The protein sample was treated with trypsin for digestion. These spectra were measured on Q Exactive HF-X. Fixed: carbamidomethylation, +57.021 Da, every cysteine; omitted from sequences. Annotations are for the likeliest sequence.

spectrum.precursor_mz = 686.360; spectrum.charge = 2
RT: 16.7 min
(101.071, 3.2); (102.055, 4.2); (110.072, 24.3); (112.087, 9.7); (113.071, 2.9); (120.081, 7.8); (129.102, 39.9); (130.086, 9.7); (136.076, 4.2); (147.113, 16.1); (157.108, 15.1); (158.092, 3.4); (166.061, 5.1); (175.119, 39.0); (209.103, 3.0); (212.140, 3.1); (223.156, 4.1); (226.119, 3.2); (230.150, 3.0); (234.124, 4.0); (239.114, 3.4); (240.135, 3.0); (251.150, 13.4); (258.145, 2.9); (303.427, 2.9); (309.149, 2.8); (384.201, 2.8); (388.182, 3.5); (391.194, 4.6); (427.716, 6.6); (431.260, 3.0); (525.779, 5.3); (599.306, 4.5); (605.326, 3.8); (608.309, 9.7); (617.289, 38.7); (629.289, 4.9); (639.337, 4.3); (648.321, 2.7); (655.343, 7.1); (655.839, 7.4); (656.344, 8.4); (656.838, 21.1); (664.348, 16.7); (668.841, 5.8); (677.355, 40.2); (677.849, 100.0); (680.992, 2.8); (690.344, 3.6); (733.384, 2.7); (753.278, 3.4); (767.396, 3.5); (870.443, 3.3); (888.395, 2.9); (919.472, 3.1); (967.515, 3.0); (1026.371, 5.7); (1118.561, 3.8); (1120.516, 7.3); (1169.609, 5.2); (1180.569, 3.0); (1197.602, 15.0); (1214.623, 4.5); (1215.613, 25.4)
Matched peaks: 101.07 (immonium Q), 102.06 (immonium E), 110.07 (immonium H), 112.09 (immonium R-NH3), 120.08 (immonium F), 157.11 (y1-H2O), 158.09 (y1-NH3), 175.12 (y1), 384.20 (b6(2+)), 388.18 (y3-NH3), 427.72 (b7(2+)), 525.78 (b9-H2O(2+)), 599.31 (b10(2+)), 605.33 (y5), 608.31 (y10(2+)), 639.34 (b5), 677.36 (precursor-H2O(2+)), 677.85 (precursor-NH3(2+)), 733.38 (y6), 767.40 (b6), 870.44 (y7), 967.52 (b8), 1118.56 (y9), 1169.61 (a10), 1180.57 (b10-NH3), 1197.60 (b10), 1215.61 (y10)
First choice: RPTFHQSLTER
Match probability: 99%
Next best: none
Modified residues: none
Theoretical neutral mass: 1370.7055 Da
Explained intensity: 56%
Bond coverage: 8 of 10
Order not fixed by the main ion series: T3-F4, T9-E10